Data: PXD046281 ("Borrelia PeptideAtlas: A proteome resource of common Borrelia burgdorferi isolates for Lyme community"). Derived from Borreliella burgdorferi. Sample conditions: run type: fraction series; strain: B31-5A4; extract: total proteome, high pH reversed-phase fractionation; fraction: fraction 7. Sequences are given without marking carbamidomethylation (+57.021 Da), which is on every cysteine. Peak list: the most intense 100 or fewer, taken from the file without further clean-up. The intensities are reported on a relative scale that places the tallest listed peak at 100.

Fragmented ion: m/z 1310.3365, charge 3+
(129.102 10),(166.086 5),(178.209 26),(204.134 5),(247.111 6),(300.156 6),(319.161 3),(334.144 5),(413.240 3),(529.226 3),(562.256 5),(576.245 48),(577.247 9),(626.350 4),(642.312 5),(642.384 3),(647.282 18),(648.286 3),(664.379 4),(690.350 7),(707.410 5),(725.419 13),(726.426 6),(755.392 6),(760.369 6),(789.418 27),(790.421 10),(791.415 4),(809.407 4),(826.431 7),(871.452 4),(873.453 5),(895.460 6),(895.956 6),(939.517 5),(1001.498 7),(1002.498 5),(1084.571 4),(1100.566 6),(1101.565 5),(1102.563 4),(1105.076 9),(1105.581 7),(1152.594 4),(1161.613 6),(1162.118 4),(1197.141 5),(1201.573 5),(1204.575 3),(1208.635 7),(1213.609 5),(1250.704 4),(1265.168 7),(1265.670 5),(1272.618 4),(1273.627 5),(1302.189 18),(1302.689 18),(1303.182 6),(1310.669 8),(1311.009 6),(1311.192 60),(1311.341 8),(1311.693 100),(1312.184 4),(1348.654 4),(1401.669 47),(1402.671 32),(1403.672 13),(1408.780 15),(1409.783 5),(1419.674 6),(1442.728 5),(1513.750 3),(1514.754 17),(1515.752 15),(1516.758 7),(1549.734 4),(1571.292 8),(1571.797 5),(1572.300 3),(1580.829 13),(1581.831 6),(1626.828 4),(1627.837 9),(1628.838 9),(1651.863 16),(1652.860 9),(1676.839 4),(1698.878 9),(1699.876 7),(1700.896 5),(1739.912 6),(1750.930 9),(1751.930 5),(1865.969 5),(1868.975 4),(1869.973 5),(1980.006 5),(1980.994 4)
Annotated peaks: 204.134: y2+ | 319.161: y3+ | 576.245: y5+ | 647.282: y6+ | 760.369: y7+ | 873.453: y8+ | 1401.669: y13+ | 1514.754: y14+ | 1627.837: y15+ | 1698.878: y16+ | 1868.975: y18+ | 247.111: b2+ | 334.144: b3+ | 562.256: b5+ | 690.350: b6+ | 789.418: b7+ | 1001.498: b9+ | 1201.573: b11+ | 1348.654: b12+ | 1419.674: b13+ | 1676.839: b15+ | 895.460: b16++ | 129.102: y1-H2O+ | 1513.750: y29-NH3++ | 626.350: b6-CH4SO+ | 725.419: b7-CH4SO+ | 529.226: internal PTSNE | 642.312: internal PTSNEL | 577.247: y5+ isotope | 648.286: y6+ isotope | 726.426: b7-CH4SO+ isotope | 790.421: b7+ isotope | 791.415: b7+ 2nd isotope | 895.956: b16++ isotope | 1002.498: b9+ isotope | 1402.671: y13+ isotope | 1403.672: y13+ 2nd isotope | 1515.752: y14+ isotope | 1516.758: y14+ 2nd isotope | 1628.838: y15+ isotope | 1699.876: y16+ isotope | 1700.896: y16+ 2nd isotope | 1869.973: y18+ isotope
Sequence: VM[Oxidation]SIDKVPDEAFAEKIVGDGIAILPTSNELLAPCDGK (confident)
Mods: oxidation on M2
Theoretical neutral mass: 3927.9850 Da
Error: +0.7 ppm
Observed mass: 3927.988 Da